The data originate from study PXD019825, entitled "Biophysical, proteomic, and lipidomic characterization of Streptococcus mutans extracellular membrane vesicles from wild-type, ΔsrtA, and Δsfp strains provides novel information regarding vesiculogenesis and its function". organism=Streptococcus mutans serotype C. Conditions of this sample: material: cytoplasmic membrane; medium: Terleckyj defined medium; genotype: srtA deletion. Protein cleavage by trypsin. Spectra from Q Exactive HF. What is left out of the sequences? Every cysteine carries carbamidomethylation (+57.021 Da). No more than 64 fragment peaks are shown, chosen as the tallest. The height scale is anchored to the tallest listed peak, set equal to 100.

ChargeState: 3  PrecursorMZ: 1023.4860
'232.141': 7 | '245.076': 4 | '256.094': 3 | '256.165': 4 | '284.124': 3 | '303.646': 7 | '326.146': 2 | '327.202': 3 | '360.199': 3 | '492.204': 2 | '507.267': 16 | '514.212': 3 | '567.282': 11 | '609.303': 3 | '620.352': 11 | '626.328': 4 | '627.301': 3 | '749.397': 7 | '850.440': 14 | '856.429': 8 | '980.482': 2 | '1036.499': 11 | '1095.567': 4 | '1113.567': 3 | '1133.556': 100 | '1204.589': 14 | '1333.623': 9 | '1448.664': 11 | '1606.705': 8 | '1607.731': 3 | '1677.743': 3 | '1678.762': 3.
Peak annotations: y_2 +GR at 232.141; y_3 +Q at 360.199; y_4 +F at 507.267; y_5 +I at 620.352; y_6 +E at 749.397; y_7 +T at 850.440; y_9 +GE at 1036.499; y_10 +P at 1133.556; y_10^2+ at 567.282; y_11 +A at 1204.589; y_12 +E at 1333.623; y_13 +D at 1448.664; y_15 +GT at 1606.705; y_16 +A at 1677.743; b_3 +ALA at 256.165; b_4 +A at 327.202; b_8 at 626.328; b_10 +VM at 856.429; b_13 +LGS at 1113.567; b_8-17 at 609.303; b_13-18 at 1095.567; internal DE at 245.076; internal PGE at 284.124; internal PGETE at 514.212; internal PGETEI at 627.301
Leading candidate: ALAAGGNAVMLGSMFAGTDEAPGETEIFQGR (prob. 0.99)
Modified residues: none | Chemical formula: C131H206N36O45S2 | Theoretical neutral mass: 3067.4379 Da | Mass error: -0.6 ppm | Share of listed intensity explained: 92% | Bond coverage: 18 of 30 | From protein: Inosine-5'-monophosphate dehydrogenase (guaB, A0AAX1K1D5) | Residues: 355-385 | Protein's organism: Streptococcus mutans | Stretches of unproven order: A1-A3, G5-A8, V9-M10, L11-S13, M14-F15, G17-T18, G23-E24, G30-R31